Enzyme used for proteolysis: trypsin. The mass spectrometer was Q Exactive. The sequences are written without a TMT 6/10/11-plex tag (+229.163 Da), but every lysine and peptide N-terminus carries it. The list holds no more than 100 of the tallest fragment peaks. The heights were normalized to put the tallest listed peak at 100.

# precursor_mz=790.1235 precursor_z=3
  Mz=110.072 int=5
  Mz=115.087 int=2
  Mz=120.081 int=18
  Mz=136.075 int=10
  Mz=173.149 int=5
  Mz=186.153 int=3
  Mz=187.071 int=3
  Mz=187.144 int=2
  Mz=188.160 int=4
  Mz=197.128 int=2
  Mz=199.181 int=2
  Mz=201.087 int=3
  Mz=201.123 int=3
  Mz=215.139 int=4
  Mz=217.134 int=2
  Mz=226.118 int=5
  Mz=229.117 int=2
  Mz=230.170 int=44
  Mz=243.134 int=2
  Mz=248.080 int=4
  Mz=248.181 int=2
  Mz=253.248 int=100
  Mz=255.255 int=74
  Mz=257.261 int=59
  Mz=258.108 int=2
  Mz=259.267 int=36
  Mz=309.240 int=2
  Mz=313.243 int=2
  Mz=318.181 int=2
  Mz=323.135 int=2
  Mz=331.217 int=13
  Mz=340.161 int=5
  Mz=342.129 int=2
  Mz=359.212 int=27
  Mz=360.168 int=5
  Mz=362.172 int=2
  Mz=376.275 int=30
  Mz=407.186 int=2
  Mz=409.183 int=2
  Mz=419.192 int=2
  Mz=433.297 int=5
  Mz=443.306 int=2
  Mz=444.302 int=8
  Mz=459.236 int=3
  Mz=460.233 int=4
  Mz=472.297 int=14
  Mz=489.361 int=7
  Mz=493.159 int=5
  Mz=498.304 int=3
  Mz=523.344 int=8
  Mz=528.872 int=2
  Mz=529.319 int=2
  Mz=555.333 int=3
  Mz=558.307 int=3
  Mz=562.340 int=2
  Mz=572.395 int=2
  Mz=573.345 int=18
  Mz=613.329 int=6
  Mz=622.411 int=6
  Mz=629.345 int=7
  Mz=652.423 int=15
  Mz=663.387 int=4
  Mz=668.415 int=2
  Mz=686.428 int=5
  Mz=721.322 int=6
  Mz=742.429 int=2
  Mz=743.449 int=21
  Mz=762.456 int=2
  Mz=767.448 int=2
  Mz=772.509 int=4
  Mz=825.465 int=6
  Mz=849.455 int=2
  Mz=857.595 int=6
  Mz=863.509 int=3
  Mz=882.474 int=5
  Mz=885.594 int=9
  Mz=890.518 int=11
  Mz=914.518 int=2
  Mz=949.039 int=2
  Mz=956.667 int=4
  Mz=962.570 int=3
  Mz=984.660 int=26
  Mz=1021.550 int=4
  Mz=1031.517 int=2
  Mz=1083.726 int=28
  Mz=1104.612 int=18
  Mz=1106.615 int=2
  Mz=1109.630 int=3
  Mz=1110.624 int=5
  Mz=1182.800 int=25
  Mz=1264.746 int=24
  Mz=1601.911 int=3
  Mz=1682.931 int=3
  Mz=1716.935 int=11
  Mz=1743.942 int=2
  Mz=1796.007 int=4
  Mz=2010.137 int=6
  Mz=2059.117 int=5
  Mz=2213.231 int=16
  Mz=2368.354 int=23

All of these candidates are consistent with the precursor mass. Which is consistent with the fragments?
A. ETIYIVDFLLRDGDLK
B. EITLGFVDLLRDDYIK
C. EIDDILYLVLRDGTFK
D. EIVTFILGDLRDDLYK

B
Totals of matched b and y ions: 6 for A, 19 for B, 6 for C and 10 for D.

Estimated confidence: 99%
Matched peaks: 120.08 is immonium F | 136.08 is immonium Y | 230.17 is whole tag | 318.18 is LGF internal | 331.22 is a1 | 359.21 is b1 | 362.17 is FVD internal | 376.28 is y1 | 419.19 is GFVD internal | 444.30 is a2 | 472.30 is b2 | 489.36 is y2 | 498.30 is DLLR internal | 555.33 is b3-H2O | 573.35 is b3 | 652.42 is y3 | 668.42 is b4-H2O | 686.43 is b4 | 743.45 is b5 | 767.45 is y4 | 882.47 is y5 | 890.52 is b6 | 949.04 is y14++ | 1021.55 is y6-NH3 | 1104.61 is b8 | 1264.75 is y8 | 1601.91 is b12 | 1682.93 is y12 | 1716.94 is b13 | 1796.01 is y13 | 2010.14 is y15 | 2368.35 is precursor
Probably co-isolated: GAEAALTAIEMASLFEHHLQ (3+), giving 558.31 is b4 | 629.35 is b5 | 742.43 is b6 | 914.52 is b8